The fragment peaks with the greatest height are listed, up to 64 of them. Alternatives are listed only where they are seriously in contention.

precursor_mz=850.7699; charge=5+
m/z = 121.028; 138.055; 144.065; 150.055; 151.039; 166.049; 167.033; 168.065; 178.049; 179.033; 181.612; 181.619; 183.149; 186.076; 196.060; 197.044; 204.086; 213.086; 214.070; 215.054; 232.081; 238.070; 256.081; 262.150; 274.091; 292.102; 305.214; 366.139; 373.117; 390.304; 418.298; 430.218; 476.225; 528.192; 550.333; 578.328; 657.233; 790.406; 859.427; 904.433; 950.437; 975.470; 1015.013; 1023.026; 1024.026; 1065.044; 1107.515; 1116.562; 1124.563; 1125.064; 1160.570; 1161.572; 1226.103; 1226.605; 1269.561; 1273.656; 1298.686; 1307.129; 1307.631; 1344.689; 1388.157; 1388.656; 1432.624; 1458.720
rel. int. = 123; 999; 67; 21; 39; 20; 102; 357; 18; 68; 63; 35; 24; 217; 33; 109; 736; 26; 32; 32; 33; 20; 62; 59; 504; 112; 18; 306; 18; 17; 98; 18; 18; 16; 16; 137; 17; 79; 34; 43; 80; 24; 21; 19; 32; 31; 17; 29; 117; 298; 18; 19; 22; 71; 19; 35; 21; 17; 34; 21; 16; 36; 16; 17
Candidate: (+304.21)-LC(+57.02)PDC(+57.02)PLLAPLN(+2204.77)DSR
Confidence: 0.90
Modified residues: a TMTpro tag on the N-terminus, carbamidomethylation on C2, carbamidomethylation on C5 and an N-glycan of composition HexNAc4Hex5NeuAc2 on N12 | Elemental formula: C165[13C]7H282N28[15N]2O88S2 | Precursor error: +0.0 ppm | Explained intensity: 78% | Cleavages seen: 8 of 14 | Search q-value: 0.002 | Protein's organism: Bos taurus
Fragment matches: {"138.06": "HexNAc fragment", "144.07": "HexNAc fragment", "168.07": "HexNAc-2H2O", "186.08": "HexNAc-H2O", "204.09": "HexNAc", "213.09": "int(PD)", "262.15": "y(2)", "274.09": "NeuAc-H2O", "292.10": "NeuAc", "305.21": "cleaved tag", "366.14": "HexHexNAc", "373.12": "int(C(+57.02)PD)", "390.30": "a(1)", "418.30": "b(1)", "528.19": "Hex2HexNAc", "550.33": "a(2)", "578.33": "b(2)", "657.23": "HexHexNAcNeuAc", "790.41": "b(4)", "950.44": "b(5)", "1023.03": "Y0(2+)", "1124.56": "Y1(2+)", "1125.06": "Y1(2+)+i", "1160.57": "b(7)", "1161.57": "b(7)+i", "1226.10": "Y2(2+)", "1273.66": "b(8)", "1307.13": "Y3(2+)", "1307.63": "Y3(2+)+i", "1344.69": "b(9)", "1388.16": "Y4(2+)", "1388.66": "Y4(2+)+i"}

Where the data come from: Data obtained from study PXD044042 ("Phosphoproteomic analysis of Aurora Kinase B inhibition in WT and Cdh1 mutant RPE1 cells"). organism=Homo sapiens. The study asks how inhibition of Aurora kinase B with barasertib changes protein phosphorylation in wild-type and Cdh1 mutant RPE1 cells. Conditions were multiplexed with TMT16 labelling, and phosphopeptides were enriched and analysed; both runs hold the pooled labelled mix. Recorded for this sample: strain: RPE1; material: cells; tmt mix: wild type and Cdh1 mutant, barasertib and untreated. Proteolysis was carried out with trypsin. Spectra were recorded on Orbitrap Eclipse using HCD fragmentation.